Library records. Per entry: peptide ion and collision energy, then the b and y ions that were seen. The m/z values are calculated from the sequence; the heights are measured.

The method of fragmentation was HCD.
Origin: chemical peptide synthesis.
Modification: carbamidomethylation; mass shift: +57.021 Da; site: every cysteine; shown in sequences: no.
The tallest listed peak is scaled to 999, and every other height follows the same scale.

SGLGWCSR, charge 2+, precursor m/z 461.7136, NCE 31
1. 145.0608 : 50 b2
2. 175.1190 : 50 y1
3. 258.1448 : 50 b3
4. 262.1510 : 50 y2
5. 304.6341 : 30 y4++
6. 315.1663 : 20 b4
7. 389.6869 : 30 y6++
8. 422.1816 : 210 y3
9. 608.2609 : 240 y4
10. 665.2824 : 999 y5
11. 778.3665 : 80 y6
12. 835.3879 : 40 y7

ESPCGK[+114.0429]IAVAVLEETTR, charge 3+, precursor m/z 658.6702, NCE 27
1. 175.1190 : 50 y1
2. 217.0819 : 90 b2
3. 276.1666 : 60 y2
4. 374.6954 : 90 y6++
5. 377.2143 : 110 y3
6. 424.2296 : 50 y7++
7. 474.1653 : 30 b4
8. 479.2266 : 50 b8++
9. 506.2569 : 360 y4
10. 509.2824 : 30 y9++
11. 528.7607 : 60 b9++
12. 544.8010 : 60 y10++
13. 564.2793 : 140 b10++
14. 613.8135 : 40 b11++
15. 635.2995 : 829 y5
16. 748.3835 : 999 y6
17. 847.4520 : 539 y7
18. 879.4644 : 230 y15++
19. 886.4088 : 30 b7
20. 918.4891 : 529 y8
21. 957.4459 : 80 b8
22. 1017.5575 : 170 y9
23. 1056.5143 : 70 b9
24. 1088.5946 : 120 y10
25. 1127.5514 : 70 b10
26. 1226.6198 : 40 b11

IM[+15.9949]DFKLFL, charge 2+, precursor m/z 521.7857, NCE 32
1. 132.1019 : 579 y1
2. 261.1267 : 380 b2
3. 279.1703 : 559 y2
4. 326.1622 : 50 b5++
5. 376.1537 : 360 b3
6. 382.7042 : 90 b6++
7. 392.2544 : 50 y3
8. 456.2384 : 110 b7++
9. 465.2437 : 110 y7++
10. 520.3494 : 320 y4
11. 523.2221 : 250 b4
12. 651.3171 : 999 b5
13. 667.4178 : 320 y5
14. 764.4011 : 430 b6
15. 782.4447 : 609 y6
16. 911.4695 : 180 b7
17. 929.4801 : 709 y7

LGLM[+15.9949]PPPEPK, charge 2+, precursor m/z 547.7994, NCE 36
1. 147.1128 : 50 y1
2. 171.1128 : 90 b2
3. 244.1656 : 420 y2
4. 284.1605 : 20 y5++
5. 284.1969 : 380 b3
6. 332.6869 : 40 y6++
7. 406.2046 : 60 y7++
8. 431.2323 : 120 b4
9. 470.2609 : 150 y4
10. 528.2850 : 10 b5
11. 567.3137 : 579 y5
12. 664.3665 : 999 y6
13. 811.4019 : 80 y7
14. 851.4332 : 10 b8
15. 981.5074 : 40 y9

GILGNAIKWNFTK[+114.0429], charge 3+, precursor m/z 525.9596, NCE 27
1. 171.1128 : 440 b2
2. 261.1557 : 509 y1
3. 284.1969 : 130 b3
4. 341.2183 : 40 b4
5. 362.2034 : 390 y2
6. 455.2613 : 20 b5
7. 509.2718 : 220 y3
8. 525.7902 : 130 y7++
9. 526.2984 : 160 b6
10. 561.3087 : 110 y8++
11. 618.3302 : 260 y9++
12. 623.3148 : 60 y4
13. 646.8409 : 779 y10++
14. 703.3830 : 999 y11++
15. 809.3940 : 130 y5
16. 937.4890 : 250 y6
17. 953.5567 : 10 b9
18. 1050.5731 : 130 y7
19. 1121.6102 : 60 y8

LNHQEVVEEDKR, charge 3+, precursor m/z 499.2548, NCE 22
1. 152.1106 : 130 y2++
2. 175.1190 : 10 y1
3. 209.6241 : 20 y3++
4. 228.1343 : 170 b2
5. 274.1454 : 60 y4++
6. 303.2139 : 260 y2
7. 311.6508 : 30 b5++
8. 338.6667 : 130 y5++
9. 361.1850 : 150 b6++
10. 365.1932 : 80 b3
11. 388.2009 : 240 y6++
12. 410.7192 : 80 b7++
13. 418.2408 : 70 y3
14. 437.7351 : 50 y7++
15. 475.2405 : 30 b8++
16. 493.2518 : 809 b4
17. 502.2564 : 60 y8++
18. 539.7618 : 20 b9++
19. 547.2834 : 220 y4
20. 566.2856 : 210 y9++
21. 597.2753 : 160 b10++
22. 622.2944 : 170 b5
23. 634.8151 : 999 y10++
24. 676.3260 : 500 y5
25. 691.8366 : 170 y11++
26. 721.3628 : 390 b6
27. 775.3945 : 240 y6
28. 820.4312 : 120 b7
29. 1193.5433 : 90 b10

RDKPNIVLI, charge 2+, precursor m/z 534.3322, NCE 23
1. 132.1019 : 10 y1
2. 245.1860 : 180 y2
3. 272.1353 : 20 b2
4. 344.2544 : 30 y3
5. 362.7086 : 110 b6++
6. 400.2303 : 30 b3
7. 412.2429 : 699 b7++
8. 468.7849 : 999 b8++
9. 611.3260 : 20 b5
10. 668.4341 : 10 y6
11. 724.4100 : 100 b6
12. 823.4785 : 210 b7
13. 936.5625 : 20 b8

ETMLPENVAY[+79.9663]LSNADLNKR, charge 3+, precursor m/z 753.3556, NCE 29
1. 175.1190 : 20 y1
2. 231.0975 : 50 b2
3. 362.1380 : 110 b3
4. 475.2221 : 10 b4
5. 530.3409 : 30 y4
6. 645.3679 : 20 y5
7. 672.8190 : 50 y11++
8. 779.3747 : 70 y13++
9. 830.4479 : 40 y7
10. 892.4224 : 999 y15++
11. 917.4799 : 60 y8
12. 948.9644 : 110 y16++
13. 1014.4846 : 60 y17++
14. 1030.5640 : 60 y9
15. 1273.5936 : 40 y10
16. 1344.6307 : 70 y11

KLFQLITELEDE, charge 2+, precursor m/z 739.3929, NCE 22
1. 148.0604 : 200 y1
2. 242.1863 : 40 b2
3. 263.0874 : 999 y2
4. 389.2547 : 60 b3
5. 392.1300 : 270 y3
6. 487.2895 : 60 b8++
7. 505.2140 : 230 y4
8. 517.3133 : 80 b4
9. 543.8315 : 130 b9++
10. 608.3528 : 180 b10++
11. 630.3973 : 190 b5
12. 634.2567 : 100 y5
13. 665.8663 : 290 b11++
14. 735.3043 : 390 y6
15. 743.4814 : 639 b6
16. 844.5291 : 150 b7
17. 848.3884 : 80 y7
18. 961.4724 : 40 y8
19. 973.5717 : 280 b8
20. 1086.6558 : 310 b9
21. 1089.5310 : 30 y9
22. 1215.6984 : 460 b10
23. 1236.5994 : 10 y10
24. 1330.7253 : 90 b11